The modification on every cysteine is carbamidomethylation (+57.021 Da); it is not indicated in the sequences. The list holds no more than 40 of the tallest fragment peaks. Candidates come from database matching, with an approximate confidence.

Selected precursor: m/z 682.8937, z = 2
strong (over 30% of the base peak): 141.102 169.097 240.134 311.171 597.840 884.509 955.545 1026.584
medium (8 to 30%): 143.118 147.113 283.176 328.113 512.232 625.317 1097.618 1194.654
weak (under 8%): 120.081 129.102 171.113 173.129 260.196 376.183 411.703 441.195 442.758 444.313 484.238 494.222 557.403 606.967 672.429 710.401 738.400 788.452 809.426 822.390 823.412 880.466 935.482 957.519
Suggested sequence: AVPAAAPDDLALLK, probability 99%
PTMs: none
Elemental formula: C62H105N15O19
Share of listed intensity explained: 87%
Backbone bonds with an ion: 10 of 13
Protein match: Protein LYRIC (MTDH, Q86UE4)
Location: 94-107
Taxon: Homo sapiens
Precursor neutral mass: 1363.773 Da
Residues the ladder does not order: A1-V2, P7-D8, A11-L12
Peak labels: 129.102 = y1-18; 141.102 = internal PA-28; 143.118 = a2; 147.113 = y1; 169.097 = internal PA; 171.113 = b2; 240.134 = internal PAA; 260.196 = y2; 311.171 = internal PAAA; 328.113 = internal PDD; 441.195 = internal PDDL; 442.758 = y8^2; 444.313 = y4; 512.232 = internal PDDLA; 557.403 = y5; 597.840 = y12^2; 625.317 = internal PDDLAL; 672.429 = y6; 884.509 = y8; 955.545 = y9; 1026.584 = y10; 1097.618 = y11

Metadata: organism=Homo sapiens. The sample: method: Q Exactive, LC-MS/MS. Fragmentation type: HCD.